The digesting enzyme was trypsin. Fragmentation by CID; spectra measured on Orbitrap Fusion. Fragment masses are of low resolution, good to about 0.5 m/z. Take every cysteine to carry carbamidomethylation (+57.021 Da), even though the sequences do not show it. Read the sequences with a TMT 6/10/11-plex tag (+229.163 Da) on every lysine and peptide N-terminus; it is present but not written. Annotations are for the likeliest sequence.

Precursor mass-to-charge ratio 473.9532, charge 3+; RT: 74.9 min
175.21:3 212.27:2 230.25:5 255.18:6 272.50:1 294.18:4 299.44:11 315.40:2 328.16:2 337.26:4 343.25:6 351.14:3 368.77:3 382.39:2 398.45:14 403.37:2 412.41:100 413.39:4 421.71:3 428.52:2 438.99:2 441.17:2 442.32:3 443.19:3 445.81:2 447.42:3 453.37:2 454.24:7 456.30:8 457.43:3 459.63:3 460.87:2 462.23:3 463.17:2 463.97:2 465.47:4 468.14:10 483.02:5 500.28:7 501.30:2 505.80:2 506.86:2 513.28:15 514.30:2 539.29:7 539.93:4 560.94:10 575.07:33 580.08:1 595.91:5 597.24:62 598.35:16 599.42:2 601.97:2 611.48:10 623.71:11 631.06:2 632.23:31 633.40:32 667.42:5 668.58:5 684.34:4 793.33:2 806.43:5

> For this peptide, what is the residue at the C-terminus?
R, that is, arginine.

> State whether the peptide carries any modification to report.
None to report.

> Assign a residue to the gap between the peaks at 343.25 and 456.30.
The interval measures 113.05 and matches leucine or isoleucine (L/I), residue mass 113.08.

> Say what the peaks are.
y1 +R at 175.21, y4 +PMP at 500.28, y5 +P at 597.24, y5^2+ at 299.44, y8^2+ +PGR at 454.24, y10^2+ +LG at 539.29, b1 +L at 343.25, b2 +L at 456.30, b3 +G at 513.28, b5 +PG at 667.42, b6^2+ +R at 412.41, b9^2+ +PPM at 575.07, b10^2+ +P at 623.71, prec-H2O^3+ at 468.14, y4 iso1 at 501.30, b3 iso1 at 514.30, y5 iso1 at 598.35

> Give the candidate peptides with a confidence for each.
LLGPGRPPMPR, probability 99%